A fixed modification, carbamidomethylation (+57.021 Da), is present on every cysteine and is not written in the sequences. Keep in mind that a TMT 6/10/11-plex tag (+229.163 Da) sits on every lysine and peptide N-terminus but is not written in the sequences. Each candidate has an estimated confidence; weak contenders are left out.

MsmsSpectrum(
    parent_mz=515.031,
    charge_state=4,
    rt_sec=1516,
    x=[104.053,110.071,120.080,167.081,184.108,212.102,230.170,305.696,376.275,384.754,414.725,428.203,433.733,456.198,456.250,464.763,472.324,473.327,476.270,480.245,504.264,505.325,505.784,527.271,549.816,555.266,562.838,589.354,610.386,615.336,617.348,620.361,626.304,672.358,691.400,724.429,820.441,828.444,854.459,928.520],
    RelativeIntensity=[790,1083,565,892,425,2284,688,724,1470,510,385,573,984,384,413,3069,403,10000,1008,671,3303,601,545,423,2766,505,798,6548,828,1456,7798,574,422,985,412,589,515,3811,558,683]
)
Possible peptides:
- Q[Ammonia-loss]YLPNMAVGFNHPK (prob. 75%)
Peak labels: y2 at 473.33, b3 at 617.35, a3 at 589.35, b5 at 828.44, b2 at 504.26, y6(2+) at 464.76, y8(2+) at 549.82, internal-PN at 212.10, y1 at 376.28, y9(2+) at 615.34, immonium H at 110.07, a2 at 476.27, y10(2+) at 672.36, y3 at 610.39, immonium M at 104.05, y3(2+) at 305.70, intact tag at 230.17, y6 at 928.52, y4 at 724.43, immonium F at 120.08, y7-17(2+) at 505.78, internal-PN-28 at 184.11, y6-17(2+) at 456.25, internal-GFNH at 456.20

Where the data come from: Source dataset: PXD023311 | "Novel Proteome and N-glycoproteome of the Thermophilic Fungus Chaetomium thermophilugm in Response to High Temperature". Source species: Thermochaetoides thermophila. Recorded for this sample: strain: CGMCC 3.17990; material: mycelium; medium: CCM medium; time: 3 days growth; temperature: 30, 50 and 55 °C mixed in one TMT set; fraction: 13. Enzyme: trypsin. Which instrument and fragmentation? Q Exactive Plus and HCD.